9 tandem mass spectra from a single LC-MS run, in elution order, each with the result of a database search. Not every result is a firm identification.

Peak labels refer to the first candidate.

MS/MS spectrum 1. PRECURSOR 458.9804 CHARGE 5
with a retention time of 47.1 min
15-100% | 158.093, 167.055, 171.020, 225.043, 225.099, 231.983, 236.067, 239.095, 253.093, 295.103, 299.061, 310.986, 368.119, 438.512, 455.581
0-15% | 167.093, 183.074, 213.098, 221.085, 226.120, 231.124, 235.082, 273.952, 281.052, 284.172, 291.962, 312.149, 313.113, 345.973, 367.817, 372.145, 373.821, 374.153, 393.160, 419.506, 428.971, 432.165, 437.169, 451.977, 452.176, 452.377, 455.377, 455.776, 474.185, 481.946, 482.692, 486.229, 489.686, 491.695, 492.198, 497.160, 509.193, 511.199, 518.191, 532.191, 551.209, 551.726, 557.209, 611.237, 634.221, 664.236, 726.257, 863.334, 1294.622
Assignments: none
ID: none found

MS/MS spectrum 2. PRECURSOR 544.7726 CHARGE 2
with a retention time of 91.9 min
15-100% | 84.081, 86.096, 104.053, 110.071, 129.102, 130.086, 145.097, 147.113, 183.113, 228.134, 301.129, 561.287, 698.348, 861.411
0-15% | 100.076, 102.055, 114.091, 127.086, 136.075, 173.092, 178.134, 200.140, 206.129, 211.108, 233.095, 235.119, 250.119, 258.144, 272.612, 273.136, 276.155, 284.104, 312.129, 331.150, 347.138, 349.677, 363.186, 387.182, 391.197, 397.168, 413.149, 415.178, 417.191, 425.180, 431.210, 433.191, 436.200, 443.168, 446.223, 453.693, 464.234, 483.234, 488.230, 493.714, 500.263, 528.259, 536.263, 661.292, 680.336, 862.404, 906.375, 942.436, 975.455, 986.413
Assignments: y1+ at 147.113; y2+ at 276.155; y3+ at 363.186; y4+ at 464.234; y5+ at 561.287; y6+ at 698.348; y6++ at 349.677; y7+ at 861.411; y7++ at 431.210; y8+ at 975.455; y8++ at 488.230; b2+ at 228.134; b3+ at 391.197; b4+ at 528.259; b8+ at 942.436; y1-H2O+ at 129.102; y1-NH3+ at 130.086; y2-H2O+ at 258.144; y4-H2O+ at 446.223; y6-H2O+ at 680.336; b2-NH3+ at 211.108; a2+ at 200.140; a4+ at 500.263; precursor-NH3++ at 536.263; int. HP at 235.119; int. YH-CO at 273.136; int. YH at 301.129; imm(K-NH3) at 84.081; imm(L/I) at 86.096; imm(E) at 102.055; imm(H) at 110.071; imm(Y) at 136.075
ID: LNYHPTSEK, probability 0.75; else something else, probability 0.25

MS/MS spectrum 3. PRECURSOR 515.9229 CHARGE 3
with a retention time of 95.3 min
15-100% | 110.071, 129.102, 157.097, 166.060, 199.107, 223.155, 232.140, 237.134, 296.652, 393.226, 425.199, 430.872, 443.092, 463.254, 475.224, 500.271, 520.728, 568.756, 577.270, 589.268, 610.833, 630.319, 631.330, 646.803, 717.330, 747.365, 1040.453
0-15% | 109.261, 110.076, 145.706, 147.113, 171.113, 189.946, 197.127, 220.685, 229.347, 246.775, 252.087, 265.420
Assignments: y2+ at 232.140; y4+ at 475.224; y5+ at 589.268; y6+ at 717.330; y9+ at 1040.453; y9++ at 520.728; y10++ at 577.270; y11+++ at 430.872; b2+ at 157.097; b4+ at 393.226; y10-NH3++ at 568.756; a2+ at 129.102; int. IG at 171.113; int. VH at 237.134; imm(H) at 110.071
ID: GVVHIGEHQNQN[Deamidated]GR, probability 0.98

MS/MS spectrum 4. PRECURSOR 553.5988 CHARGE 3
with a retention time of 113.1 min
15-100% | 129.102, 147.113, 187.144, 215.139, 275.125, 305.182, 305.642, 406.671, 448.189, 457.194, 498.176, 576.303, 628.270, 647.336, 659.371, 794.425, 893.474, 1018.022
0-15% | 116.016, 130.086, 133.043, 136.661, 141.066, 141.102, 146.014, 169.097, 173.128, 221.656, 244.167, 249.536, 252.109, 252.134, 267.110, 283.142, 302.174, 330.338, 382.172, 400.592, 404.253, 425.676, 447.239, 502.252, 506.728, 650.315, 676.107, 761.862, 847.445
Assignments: y1+ at 147.113; y3+ at 305.182; y4+ at 404.253; y6+ at 576.303; y7+ at 647.336; y9+ at 847.445; b2+ at 252.109; b4+ at 498.176; b6++ at 406.671; b7++ at 457.194; b8++ at 506.728; b11++ at 628.270; y1-H2O+ at 129.102; y1-NH3+ at 130.086; y5-NH3+ at 502.252; b7-H2O++ at 448.189
ID: HNMDK[Carbamidomethyl]ETVAGDVSAK, probability 0.40; else HNMDKE[Carbamidomethyl]TVAGDVSAK, probability 0.30; else something else, probability 0.30
Same sequence; the site is what is uncertain.

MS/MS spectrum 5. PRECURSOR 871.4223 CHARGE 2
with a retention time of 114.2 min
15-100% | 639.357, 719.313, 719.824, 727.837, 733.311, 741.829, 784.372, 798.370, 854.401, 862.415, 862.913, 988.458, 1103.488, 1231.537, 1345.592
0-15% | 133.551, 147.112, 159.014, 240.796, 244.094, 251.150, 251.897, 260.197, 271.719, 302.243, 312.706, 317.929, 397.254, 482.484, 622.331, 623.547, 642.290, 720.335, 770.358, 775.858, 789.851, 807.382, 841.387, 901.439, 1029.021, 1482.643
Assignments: y1+ at 147.112; y2+ at 260.197; y3+ at 397.254; y5+ at 639.357; y7+ at 901.439; b5+ at 642.290; b6+ at 770.358; b7+ at 841.387; b8+ at 988.458; b9+ at 1103.488; b10+ at 1231.537; b11+ at 1345.592; b12+ at 1482.643; b12++ at 741.829; b13++ at 798.370; y5-NH3+ at 622.331; b12-NH3++ at 733.311; b13-NH3++ at 789.851; precursor-H2O++ at 862.415; precursor-NH3++ at 862.913; int. EN at 244.094; int. HL at 251.150
ID: NQRENQAFDQNHLK, probability 0.75; else something else, probability 0.25

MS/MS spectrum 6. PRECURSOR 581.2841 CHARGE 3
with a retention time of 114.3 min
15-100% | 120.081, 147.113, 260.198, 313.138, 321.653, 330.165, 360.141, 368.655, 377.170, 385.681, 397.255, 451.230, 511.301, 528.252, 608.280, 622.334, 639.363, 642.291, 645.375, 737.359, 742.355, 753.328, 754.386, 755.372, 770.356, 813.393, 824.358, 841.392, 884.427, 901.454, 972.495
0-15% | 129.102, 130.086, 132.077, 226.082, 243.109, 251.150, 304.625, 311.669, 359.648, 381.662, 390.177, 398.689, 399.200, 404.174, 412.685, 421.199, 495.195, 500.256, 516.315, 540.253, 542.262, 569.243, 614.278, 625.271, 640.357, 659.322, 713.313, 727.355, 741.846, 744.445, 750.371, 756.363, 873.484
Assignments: y1+ at 147.113; y2+ at 260.198; y3+ at 397.255; y4+ at 511.301; y5+ at 639.363; y6+ at 754.386; y7+ at 901.454; y7++ at 451.230; y8+ at 972.495; y12++ at 750.371; b2+ at 243.109; b4+ at 528.252; b5+ at 642.291; b5++ at 321.653; b6+ at 770.356; b6++ at 385.681; b7+ at 841.392; b7++ at 421.199; y1-H2O+ at 129.102; y1-NH3+ at 130.086; y5-NH3+ at 622.334; y5-NH3++ at 311.669; y6-NH3+ at 737.359; y7-NH3+ at 884.427; y9-NH3++ at 542.262; b2-NH3+ at 226.082; b5-NH3+ at 625.271; b5-NH3++ at 313.138; b6-NH3+ at 753.328; b6-NH3++ at 377.170; b7-NH3+ at 824.358; b7-NH3++ at 412.685; a4+ at 500.256; a6+ at 742.355; a7+ at 813.393; int. HL at 251.150; int. DQNH at 495.195; imm(F) at 120.081
ID: NQRENQAFDQNHLK, probability 0.75; else something else, probability 0.25

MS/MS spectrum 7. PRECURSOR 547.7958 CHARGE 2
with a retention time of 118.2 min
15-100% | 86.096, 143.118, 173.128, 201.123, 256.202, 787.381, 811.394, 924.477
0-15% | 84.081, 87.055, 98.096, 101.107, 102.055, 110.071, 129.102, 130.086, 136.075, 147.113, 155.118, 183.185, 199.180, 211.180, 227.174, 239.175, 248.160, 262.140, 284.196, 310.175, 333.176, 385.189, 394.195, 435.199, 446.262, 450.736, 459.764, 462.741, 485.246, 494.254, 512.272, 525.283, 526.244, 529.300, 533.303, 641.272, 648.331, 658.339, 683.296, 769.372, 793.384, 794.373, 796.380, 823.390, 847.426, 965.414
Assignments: y1+ at 147.113; y2+ at 248.160; y4+ at 533.303; y5+ at 648.331; y6+ at 811.394; y7+ at 924.477; y7++ at 462.741; b2+ at 284.196; b6+ at 847.426; y1-H2O+ at 129.102; y1-NH3+ at 130.086; y6-H2O+ at 793.384; y6-NH3+ at 794.373; a1+ at 143.118; a2+ at 256.202; int. YDR at 435.199; imm(K-NH3) at 84.081; imm(L/I) at 86.096; imm(K) at 101.107; imm(E) at 102.055; imm(Y) at 136.075
ID: [Carbamidomethyl]-LIYDRETK, probability 0.85; else something else, probability 0.15

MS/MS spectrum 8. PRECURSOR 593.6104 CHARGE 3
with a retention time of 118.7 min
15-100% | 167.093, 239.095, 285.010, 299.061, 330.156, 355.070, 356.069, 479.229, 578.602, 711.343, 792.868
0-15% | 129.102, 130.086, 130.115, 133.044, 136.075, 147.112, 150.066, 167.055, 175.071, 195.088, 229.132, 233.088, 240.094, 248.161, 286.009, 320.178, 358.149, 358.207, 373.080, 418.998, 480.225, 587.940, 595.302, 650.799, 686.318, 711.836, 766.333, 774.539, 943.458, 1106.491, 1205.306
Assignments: y1+ at 147.112; y2+ at 248.161; y4+ at 479.229; y13++ at 711.343; y14++ at 792.868; b2+ at 358.149; b11++ at 650.799; b12++ at 686.318; b13++ at 766.333; y1-H2O+ at 129.102; y1-NH3+ at 130.086; a1+ at 167.093; a2+ at 330.156; precursor-NH3+++ at 587.940; imm(C(cam)) at 133.044; imm(Y) at 136.075
ID: H[Carbamidomethyl]YTSTGVREPDAC[Carbamidomethyl]TK, probability 0.25; else [Carbamidomethyl]-HYTSTGVREPDAC[Carbamidomethyl]TK, probability 0.10; else something else, probability 0.65
Same sequence; the site is what is uncertain.

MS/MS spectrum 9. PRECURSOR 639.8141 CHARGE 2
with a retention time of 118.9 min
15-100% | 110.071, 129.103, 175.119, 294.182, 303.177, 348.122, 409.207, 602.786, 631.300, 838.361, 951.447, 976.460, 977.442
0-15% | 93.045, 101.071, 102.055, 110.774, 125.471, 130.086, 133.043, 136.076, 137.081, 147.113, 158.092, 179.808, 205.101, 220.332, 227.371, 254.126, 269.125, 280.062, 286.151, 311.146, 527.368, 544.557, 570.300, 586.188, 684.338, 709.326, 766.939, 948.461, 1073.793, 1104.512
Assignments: y1+ at 175.119; y2+ at 303.177; y5+ at 709.326; y6+ at 838.361; y7+ at 951.447; b4+ at 570.300; b5+ at 684.338; b7+ at 976.460; b8+ at 1104.512; y1-NH3+ at 158.092; y2-NH3+ at 286.151; b2-NH3+ at 311.146; precursor-NH3++ at 631.300; imm(Q) at 101.071; imm(E) at 102.055; imm(Y) at 136.076
ID: [Carbamidomethyl]-NRIENYEQR, probability 0.60; else something else, probability 0.40

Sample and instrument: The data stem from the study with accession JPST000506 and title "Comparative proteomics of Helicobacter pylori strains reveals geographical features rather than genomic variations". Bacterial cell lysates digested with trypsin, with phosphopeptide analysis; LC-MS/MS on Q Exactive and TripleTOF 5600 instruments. Sample conditions: organism: Helicobacter pylori. Enzyme used for proteolysis: trypsin.